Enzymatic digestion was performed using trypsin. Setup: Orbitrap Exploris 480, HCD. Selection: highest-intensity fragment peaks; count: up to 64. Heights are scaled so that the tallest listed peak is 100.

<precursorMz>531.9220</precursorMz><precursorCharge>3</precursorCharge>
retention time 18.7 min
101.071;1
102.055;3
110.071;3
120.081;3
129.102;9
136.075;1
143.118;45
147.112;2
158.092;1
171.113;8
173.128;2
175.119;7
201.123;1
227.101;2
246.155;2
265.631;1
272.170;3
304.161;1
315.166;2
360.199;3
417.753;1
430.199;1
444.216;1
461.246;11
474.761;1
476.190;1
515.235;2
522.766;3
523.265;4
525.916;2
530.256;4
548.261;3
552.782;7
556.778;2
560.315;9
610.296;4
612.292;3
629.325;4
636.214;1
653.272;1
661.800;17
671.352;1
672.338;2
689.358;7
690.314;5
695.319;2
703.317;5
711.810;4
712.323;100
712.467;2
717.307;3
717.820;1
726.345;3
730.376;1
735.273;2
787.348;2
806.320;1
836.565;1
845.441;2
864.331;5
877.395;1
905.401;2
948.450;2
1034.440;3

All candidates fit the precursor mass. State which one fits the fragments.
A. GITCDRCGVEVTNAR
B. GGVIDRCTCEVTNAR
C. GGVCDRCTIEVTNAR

Answer: A, GITCDRCGVEVTNAR.

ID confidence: high, 99%
Fragment assignments: E immonium at 102.06; a2 at 143.12; y1-NH3 at 158.09; b2 at 171.11; int VT-CO at 173.13; y1 at 175.12; int VT at 201.12; y2 at 246.16; int VTN at 315.17; y3 at 360.20; y4-NH3 at 444.22; y4 at 461.25; int TCDR at 476.19; p-H2O^3 at 525.92; y10^2 at 552.78; y5 at 560.32; y11^2 at 610.30; y12^2 at 661.80; y6-H2O at 671.35; y6 at 689.36; y13-H2O^2 at 703.32; y13^2 at 712.32; b8 at 806.32; y8 at 845.44; b9 at 905.40; y9 at 948.45; b10 at 1034.44